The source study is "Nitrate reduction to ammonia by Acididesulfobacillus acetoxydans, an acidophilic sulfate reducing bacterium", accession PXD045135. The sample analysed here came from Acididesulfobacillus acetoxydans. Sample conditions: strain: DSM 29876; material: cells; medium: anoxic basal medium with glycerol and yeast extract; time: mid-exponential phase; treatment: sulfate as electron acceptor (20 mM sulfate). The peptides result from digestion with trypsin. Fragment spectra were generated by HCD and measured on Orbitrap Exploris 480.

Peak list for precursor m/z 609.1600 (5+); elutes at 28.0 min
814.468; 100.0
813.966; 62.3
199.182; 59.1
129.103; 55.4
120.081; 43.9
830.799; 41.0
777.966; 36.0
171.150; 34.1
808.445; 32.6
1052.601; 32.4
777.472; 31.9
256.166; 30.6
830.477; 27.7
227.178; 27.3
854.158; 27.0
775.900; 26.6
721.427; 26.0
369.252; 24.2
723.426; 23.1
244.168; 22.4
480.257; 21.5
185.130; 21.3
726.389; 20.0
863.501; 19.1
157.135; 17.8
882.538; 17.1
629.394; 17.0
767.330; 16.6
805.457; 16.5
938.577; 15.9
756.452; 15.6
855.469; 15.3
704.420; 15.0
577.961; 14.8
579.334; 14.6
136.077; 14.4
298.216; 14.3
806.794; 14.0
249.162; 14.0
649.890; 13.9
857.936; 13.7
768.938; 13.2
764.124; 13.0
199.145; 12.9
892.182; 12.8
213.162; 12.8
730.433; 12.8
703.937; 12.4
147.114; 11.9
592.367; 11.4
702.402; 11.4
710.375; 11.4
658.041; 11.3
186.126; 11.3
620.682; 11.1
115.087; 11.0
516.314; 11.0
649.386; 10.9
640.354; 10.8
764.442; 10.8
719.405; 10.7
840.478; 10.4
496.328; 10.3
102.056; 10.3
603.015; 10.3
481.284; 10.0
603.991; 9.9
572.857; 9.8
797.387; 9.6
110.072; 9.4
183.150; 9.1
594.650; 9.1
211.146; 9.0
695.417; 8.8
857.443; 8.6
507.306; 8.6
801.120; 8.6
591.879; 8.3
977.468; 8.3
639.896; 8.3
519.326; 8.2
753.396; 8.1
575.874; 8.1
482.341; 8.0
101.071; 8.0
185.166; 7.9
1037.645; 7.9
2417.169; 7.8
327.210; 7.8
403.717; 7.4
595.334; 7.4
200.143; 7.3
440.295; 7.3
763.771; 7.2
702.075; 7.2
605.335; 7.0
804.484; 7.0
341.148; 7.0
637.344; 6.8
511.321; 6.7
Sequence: LLAALAAEGKPQDPLFQQIVAKKDHLVK (prob. 99%)
PTMs: none | Cleavages seen: 17 of 27 | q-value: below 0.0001 | Source protein: Pyruvate:ferredoxin oxidoreductase (DEACI_1060, A0A8S0XVN2) | Position in protein: 932-959
Ions assigned:
199.182: a2
129.103: y1-H2O
120.081: imm F
1052.601: b20^2
777.472: y13^2
256.166: internal LAA
830.477: y22^3
227.178: b2
854.158: y23^3
721.427: y6-H2O
369.252: b4
882.538: y15^2
938.577: b10
298.216: b3
806.794: y21^3
703.937: y12^2
147.114: y1
496.328: y4
102.056: imm E
110.072: imm H
695.417: y12-NH3^2
639.896: y11^2
519.326: y9^2
575.874: y10^2
482.341: b5
101.071: imm Q
1037.645: y9
763.771: y20^3
702.075: y18^3
341.148: internal PQD